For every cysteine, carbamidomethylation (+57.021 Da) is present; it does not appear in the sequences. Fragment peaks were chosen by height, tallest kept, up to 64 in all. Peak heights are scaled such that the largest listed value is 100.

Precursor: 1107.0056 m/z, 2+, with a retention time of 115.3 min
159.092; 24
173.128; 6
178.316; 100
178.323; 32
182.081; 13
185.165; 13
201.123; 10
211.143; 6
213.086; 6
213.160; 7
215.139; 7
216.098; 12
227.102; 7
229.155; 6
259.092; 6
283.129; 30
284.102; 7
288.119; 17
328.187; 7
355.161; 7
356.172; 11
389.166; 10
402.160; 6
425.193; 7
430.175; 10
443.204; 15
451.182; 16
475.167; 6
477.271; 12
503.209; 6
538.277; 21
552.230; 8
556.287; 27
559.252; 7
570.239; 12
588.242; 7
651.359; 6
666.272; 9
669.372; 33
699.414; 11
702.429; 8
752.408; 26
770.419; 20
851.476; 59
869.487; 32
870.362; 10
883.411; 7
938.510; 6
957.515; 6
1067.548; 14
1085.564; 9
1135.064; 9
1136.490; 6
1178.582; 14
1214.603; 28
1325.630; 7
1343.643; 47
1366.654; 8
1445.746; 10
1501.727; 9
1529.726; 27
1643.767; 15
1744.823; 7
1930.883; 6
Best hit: FAHSILTVSEEEWNTGETY
Conf.: secure
Modified residues: none; Monoisotopic mass: 2211.9960 Da; Precursor error: +0.3 ppm; Explained intensity: 67%; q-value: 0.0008; Protein match: Immunoglobulin heavy constant mu (IGHM, P01871); Residues: 393-411; Species: Homo sapiens; Measured neutral mass: 2211.997 Da; Order not fixed by the main ion series: F1-H3, S9-E10, G16-E17
Explained peaks: 159.09 W immonium, 173.13 internal SI-CO, 182.08 y1, 201.12 internal SI, 215.14 internal LT, 216.10 internal NT, 259.09 internal EE, 283.13 y2, 288.12 internal TGE, 356.17 b3, 389.17 internal TGET, 402.16 internal NTGE, 425.19 b4-H2O, 430.18 internal EWN, 443.20 b4, 451.18 y4-H2O, 475.17 internal SEEE, 538.28 b5-H2O, 552.23 y5-H2O, 556.29 b5, 570.24 y5, 651.36 b6-H2O, 666.27 y6-H2O, 669.37 b6, 752.41 b7-H2O, 770.42 b7, 851.48 b8-H2O, 869.49 b8, 870.36 y7, 938.51 b9-H2O, 1067.55 b10-H2O, 1085.56 b10, 1214.60 b11, 1325.63 b12-H2O, 1343.64 b12, 1501.73 a13, 1529.73 b13, 1643.77 b14, 1744.82 b15, 1930.88 b17

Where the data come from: Taxon: Homo sapiens. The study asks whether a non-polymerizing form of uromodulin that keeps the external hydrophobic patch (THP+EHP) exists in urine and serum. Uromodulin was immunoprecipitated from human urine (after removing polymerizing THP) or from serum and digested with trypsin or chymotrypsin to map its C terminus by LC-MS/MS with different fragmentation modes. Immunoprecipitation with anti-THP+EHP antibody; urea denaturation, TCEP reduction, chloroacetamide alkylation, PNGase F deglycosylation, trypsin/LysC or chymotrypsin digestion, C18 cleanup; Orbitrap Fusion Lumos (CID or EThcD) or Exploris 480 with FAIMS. Recorded for this sample: method: Orbitrap Fusion Lumos, chymotrypsin digest, EThcD. Digestion of the proteins employed chymotrypsin. Fragmented by HCD.